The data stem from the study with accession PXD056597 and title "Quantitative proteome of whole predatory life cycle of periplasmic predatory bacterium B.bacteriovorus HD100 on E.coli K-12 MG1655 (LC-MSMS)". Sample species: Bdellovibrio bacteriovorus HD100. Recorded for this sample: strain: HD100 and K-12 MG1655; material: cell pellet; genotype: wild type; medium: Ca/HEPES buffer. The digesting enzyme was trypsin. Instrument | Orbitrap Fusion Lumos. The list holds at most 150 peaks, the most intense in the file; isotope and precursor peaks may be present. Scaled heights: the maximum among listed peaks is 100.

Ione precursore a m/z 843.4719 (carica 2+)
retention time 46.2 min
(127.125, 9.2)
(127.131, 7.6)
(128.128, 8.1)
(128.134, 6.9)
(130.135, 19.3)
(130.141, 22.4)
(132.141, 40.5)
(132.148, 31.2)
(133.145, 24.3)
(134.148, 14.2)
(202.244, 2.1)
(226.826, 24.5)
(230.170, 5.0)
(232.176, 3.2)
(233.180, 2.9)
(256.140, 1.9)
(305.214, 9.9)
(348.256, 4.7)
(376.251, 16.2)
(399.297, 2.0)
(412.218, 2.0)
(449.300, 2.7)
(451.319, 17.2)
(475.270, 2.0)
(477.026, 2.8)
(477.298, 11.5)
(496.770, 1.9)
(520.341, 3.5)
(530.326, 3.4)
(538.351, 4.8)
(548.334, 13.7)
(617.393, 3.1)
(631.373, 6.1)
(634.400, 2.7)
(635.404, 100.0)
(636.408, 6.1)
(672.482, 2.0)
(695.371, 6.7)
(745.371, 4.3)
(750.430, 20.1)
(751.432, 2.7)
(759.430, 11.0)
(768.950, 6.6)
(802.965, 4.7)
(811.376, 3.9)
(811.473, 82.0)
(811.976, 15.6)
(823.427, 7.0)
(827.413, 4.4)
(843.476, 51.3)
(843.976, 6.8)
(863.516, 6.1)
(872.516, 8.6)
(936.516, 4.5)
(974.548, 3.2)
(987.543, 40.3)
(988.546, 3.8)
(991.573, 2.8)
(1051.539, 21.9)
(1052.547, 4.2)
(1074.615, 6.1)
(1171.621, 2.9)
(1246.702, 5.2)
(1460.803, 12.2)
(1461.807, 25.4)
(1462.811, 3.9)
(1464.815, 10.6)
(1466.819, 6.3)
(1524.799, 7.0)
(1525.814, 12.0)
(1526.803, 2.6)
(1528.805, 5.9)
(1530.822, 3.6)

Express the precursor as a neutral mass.
Result 1684.929 Da; calc: (m/z − 1.00728) × 2.

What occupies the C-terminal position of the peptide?
The residue is lysine (K).

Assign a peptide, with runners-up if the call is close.
(+304.21)-ATAM(+15.99)QIDPSK(+304.21), 99%

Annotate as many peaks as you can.
tag reporter	127.125
tag reporter	127.131
tag reporter	128.128
tag reporter	128.134
tag reporter	130.135
tag reporter	130.141
tag reporter	132.141
tag reporter	132.148
tag reporter	133.145
tag reporter	134.148
tag ion	305.214
a1	348.256
b1	376.251
a2	449.300
y1	451.319
b2	477.298
a3	520.341
b3-H2O	530.326
y2	538.351
b3	548.334
y3-H2O	617.393
b4-CH4SO	631.373
y3	635.404
y3 M+1	636.408
b4	695.371
y4	750.430
y4 M+1	751.432
b5-CH4SO	759.430
p-CH4SO²⁺	811.473
p-CH4SO²⁺ M+1	811.976
b5	823.427
p²⁺	843.476
p²⁺ M+1	843.976
y5	863.516
b6-CH4SO	872.516
b6	936.516
y6-NH3	974.548
b7-CH4SO	987.543
b7-CH4SO M+1	988.546
y6	991.573
b7	1051.539
b7 M+1	1052.547
y7-CH4SO	1074.615
b9-CH4SO	1171.621
y9-CH4SO	1246.702

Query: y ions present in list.
y1, y2, y3, y4, y5 and y6.

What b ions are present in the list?
b1, b2, b3, b4, b5, b6 and b7.

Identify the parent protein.
Probable lipoprotein (lemA, Q6MNN7), residues 77 to 86.

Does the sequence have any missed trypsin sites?
No missed sites.